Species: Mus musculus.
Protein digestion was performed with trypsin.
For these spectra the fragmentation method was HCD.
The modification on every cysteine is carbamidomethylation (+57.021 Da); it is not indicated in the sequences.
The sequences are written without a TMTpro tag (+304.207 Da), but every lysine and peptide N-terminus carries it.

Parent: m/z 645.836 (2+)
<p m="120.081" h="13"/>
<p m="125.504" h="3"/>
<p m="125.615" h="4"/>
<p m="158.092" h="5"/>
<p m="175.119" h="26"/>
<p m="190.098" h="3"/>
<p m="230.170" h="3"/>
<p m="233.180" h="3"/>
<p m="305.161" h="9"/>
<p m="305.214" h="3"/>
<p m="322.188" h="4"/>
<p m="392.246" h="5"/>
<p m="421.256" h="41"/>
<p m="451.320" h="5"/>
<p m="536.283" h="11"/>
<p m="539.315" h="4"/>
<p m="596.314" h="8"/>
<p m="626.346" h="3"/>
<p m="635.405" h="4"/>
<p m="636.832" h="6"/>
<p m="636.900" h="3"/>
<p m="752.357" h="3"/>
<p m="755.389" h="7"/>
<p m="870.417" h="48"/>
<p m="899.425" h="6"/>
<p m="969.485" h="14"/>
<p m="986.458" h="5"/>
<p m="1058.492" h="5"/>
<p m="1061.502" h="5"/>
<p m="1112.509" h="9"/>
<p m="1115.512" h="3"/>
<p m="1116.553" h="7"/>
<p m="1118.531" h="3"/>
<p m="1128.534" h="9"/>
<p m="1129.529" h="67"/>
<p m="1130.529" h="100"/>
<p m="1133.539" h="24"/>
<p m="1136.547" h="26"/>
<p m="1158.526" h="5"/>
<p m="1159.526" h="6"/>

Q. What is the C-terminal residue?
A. Arginine (R).

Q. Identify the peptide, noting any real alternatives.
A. SFSEDVFR (confidence 0.99)

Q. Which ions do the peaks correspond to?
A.
870.417 b5
421.256 y3
175.119 y1
969.485 b6
120.081 imm(F)
536.283 y4
305.161 y2-NH3
1116.553 b7
755.389 b4
899.425 y7
636.832 prec-H2O 2+
392.246 b1
158.092 y1-NH3
539.315 b2
322.188 y2
305.214 cleaved tag
626.346 b3
752.357 y6

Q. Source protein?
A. A kinase anchor protein 11 (Akap11, E9Q777), residues 21 to 28.

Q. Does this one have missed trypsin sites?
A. None were missed.